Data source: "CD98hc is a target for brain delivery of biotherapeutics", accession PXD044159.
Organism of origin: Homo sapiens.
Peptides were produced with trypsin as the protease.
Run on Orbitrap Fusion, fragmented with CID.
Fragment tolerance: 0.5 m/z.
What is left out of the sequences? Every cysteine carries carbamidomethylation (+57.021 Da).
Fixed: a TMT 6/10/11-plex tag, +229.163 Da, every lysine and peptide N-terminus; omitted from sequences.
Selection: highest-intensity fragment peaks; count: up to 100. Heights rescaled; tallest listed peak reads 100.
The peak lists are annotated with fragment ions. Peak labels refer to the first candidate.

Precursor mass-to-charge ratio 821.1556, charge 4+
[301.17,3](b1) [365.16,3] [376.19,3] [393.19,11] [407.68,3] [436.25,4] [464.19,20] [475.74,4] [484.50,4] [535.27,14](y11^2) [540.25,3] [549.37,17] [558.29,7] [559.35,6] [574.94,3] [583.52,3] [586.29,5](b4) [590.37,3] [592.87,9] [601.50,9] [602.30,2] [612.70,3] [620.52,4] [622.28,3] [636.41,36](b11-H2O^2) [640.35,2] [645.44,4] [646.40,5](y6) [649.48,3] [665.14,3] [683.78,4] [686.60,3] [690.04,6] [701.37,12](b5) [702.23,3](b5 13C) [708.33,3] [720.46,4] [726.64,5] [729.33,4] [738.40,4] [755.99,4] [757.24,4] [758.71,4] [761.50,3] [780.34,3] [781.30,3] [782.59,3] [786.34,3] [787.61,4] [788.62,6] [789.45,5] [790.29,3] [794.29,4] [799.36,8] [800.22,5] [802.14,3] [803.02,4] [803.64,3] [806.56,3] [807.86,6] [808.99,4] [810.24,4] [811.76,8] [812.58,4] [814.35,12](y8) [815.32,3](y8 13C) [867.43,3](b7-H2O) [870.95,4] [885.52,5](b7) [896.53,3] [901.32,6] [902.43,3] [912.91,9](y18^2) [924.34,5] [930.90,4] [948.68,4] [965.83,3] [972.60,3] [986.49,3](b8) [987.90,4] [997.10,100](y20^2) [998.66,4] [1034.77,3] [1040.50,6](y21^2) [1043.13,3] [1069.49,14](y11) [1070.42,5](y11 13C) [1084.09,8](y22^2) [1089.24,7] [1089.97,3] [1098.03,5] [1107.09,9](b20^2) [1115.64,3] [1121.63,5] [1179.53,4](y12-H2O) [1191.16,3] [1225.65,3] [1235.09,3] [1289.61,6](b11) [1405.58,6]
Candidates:
1. ASVVDPSTESSPAPQEGSEQPASPASPLSSR: 99%
Mods: only the fixed ones | Elemental formula: C134[13C]4H222N37[15N]O54 | Calculated mass: 3280.5898 Da | Share of listed intensity explained: 43% | Bond coverage: 12 of 30 | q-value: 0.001 | Organism: Homo sapiens | Neutral mass: 3280.593 Da | Residues the ladder does not order: S2-V4, P6-S7, P12-A13, P14-Q20, P21-S23, P24-A25, S26-R31